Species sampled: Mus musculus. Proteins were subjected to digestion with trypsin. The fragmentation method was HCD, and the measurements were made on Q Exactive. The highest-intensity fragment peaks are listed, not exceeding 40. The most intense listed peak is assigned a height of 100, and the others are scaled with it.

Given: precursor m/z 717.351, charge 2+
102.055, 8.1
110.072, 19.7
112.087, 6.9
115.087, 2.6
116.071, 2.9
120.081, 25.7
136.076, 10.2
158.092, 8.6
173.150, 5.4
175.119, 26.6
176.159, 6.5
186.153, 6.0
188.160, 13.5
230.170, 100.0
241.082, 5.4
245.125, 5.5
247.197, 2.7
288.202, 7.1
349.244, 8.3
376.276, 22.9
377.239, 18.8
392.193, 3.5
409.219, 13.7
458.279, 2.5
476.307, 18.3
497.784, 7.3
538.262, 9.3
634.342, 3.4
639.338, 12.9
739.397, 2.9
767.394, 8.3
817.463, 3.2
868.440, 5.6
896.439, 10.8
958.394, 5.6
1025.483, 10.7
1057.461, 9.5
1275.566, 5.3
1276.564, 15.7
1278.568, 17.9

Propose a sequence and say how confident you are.
(tmt)-FVM(diox)QEEFSR (0.90)

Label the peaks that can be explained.
175.119  y1
409.219  y3
538.262  y4
958.394  y7
1057.461  y8
377.239  b1
476.307  b2
639.338  b3
767.394  b4
896.439  b5
1025.483  b6
158.092  y1-NH3
245.125  y2-NH3
392.193  y3-NH3
349.244  a1
739.397  a4
868.440  a5
102.055  immonium E
112.087  immonium R-NH3
120.081  immonium F
230.170  intact tag

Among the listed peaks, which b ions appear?
b1, b2, b3, b4, b5 and b6.

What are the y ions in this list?
y1, y3, y4, y7 and y8.

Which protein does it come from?
Protein disulfide-isomerase A3 (Pdia3, P27773), residues 336 to 344.